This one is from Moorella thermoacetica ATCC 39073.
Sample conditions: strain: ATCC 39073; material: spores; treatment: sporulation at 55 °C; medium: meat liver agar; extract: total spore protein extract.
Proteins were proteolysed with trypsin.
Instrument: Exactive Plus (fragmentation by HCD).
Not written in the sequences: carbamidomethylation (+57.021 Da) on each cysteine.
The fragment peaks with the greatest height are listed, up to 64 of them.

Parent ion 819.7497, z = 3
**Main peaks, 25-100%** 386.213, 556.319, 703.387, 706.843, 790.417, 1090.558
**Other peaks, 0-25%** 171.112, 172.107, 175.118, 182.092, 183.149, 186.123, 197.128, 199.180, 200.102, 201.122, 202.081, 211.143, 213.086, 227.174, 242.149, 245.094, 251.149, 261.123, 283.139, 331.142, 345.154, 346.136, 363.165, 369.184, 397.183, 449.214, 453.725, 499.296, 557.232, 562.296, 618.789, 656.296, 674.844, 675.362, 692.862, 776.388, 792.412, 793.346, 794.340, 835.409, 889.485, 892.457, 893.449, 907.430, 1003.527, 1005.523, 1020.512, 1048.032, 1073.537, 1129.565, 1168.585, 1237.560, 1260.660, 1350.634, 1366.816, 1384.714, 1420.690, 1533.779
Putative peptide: QAYPDVHIICGLSNVSFGLPNR [very high, 99%]
Modified residues: only the fixed ones | Monoisotopic mass: 2456.2271 Da | Mass error: +0.1 ppm | Bond coverage: 15 of 21 | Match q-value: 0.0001 | Measured neutral mass: 2456.227 Da | Residues the ladder does not order: Q1-A2, P4-V6, H7-I8, G11-L12, P20-N21
Assignments:
ion	m/z
GL internal	171.112
a2	172.107
y1	175.118
b2-H2O	182.092
LP-CO internal	183.149
II-CO internal	199.180
b2	200.102
LS internal	201.122
SN internal	202.081
LP internal	211.143
PD internal	213.086
II internal	227.174
HI internal	251.149
YP internal	261.123
ICG internal	331.142
b3-H2O	345.154
b3-NH3	346.136
b3	363.165
y3-NH3	369.184
y3	386.213
b7-H2O++	397.183
PDVH internal	449.214
b8-H2O++	453.725
y4	499.296
y5	556.319
b5-H2O	557.232
PDVHI internal	562.296
b11-H2O++	618.789
b6-H2O	656.296
y6	703.387
y7	790.417
b7-NH3	794.340
y8	889.485
y16++	892.457
b8-NH3	907.430
y9	1003.527
b9-NH3	1020.512
y19++	1048.032
y10-NH3	1073.537
y10	1090.558
y20++	1129.565
b11-NH3	1237.560
y12	1260.660
b12-NH3	1350.634
y13	1420.690
y14	1533.779